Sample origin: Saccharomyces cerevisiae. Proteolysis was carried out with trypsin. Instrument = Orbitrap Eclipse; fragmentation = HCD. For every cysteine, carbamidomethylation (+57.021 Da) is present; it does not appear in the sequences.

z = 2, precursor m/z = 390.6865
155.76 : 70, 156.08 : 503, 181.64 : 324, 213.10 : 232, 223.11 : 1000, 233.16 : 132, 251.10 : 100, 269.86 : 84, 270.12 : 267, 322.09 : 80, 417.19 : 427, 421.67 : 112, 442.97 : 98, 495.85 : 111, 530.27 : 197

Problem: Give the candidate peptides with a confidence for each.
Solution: {"SYIFGGH": "very high, 99%"}

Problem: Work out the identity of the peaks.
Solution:
156.08	y1
213.10	y2
223.11	a2
251.10	b2
270.12	y3
417.19	y4
530.27	y5

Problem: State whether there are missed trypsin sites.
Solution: Missed cleavages: none.

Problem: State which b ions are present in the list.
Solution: b2.